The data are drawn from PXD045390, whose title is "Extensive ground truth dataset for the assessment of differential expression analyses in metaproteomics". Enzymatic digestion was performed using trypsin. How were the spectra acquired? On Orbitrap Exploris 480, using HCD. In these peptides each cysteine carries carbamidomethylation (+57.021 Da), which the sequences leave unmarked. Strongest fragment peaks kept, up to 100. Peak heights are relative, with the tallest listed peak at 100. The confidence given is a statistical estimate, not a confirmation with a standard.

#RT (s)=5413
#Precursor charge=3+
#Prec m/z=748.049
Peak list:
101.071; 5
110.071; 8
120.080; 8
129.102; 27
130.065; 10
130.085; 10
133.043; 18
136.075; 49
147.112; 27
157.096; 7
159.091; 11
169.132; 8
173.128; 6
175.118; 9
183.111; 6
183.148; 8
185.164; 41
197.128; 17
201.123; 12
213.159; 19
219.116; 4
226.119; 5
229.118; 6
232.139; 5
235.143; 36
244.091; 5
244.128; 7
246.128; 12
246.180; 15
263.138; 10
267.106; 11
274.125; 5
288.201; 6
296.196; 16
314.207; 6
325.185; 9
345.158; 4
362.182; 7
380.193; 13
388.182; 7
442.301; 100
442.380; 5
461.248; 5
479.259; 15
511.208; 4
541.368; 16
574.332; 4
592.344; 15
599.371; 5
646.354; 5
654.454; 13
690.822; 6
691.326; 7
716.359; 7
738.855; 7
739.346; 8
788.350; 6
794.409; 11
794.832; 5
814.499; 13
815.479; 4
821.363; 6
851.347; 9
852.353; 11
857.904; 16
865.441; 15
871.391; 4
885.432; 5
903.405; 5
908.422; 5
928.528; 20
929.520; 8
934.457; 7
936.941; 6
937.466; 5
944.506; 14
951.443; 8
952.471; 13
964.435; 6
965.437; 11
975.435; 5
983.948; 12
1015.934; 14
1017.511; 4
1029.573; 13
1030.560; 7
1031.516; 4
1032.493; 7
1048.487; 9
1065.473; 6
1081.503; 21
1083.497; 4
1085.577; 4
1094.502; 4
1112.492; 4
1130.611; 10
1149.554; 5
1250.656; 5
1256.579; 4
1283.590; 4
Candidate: EHLVISN(+0.98)ASCTTNCLVPVVK
Confidence in the match: 0.98
Modifications: deamidation on N7; Elemental formula: C95H160N26O32S2; Monoisotopic mass: 2241.1133 Da; Explained intensity: 40%; Cleavages seen: 16 of 19; Order not fixed by the main ion series: E1-H2, S6-N7, N13-C14
Identified fragments: 147.112 y1; 246.180 y2; 173.128 y3^2; 442.301 y4; 541.368 y5; 654.454 y6; 928.528 y8; 1029.573 y9; 1130.611 y10; 267.106 b2; 380.193 b3; 479.259 b4; 592.344 b5; 794.409 b7; 865.441 b8; 952.471 b9; 1112.492 b10; 794.832 b14^2; 129.102 y1-H2O; 130.085 y1-NH3; 362.182 b3-H2O; 461.248 b4-H2O; 574.332 b5-H2O; 934.457 b9-H2O; 1094.502 b10-H2O; 296.196 VPV internal; 110.071 Imm-H; 133.043 Imm-C(cam)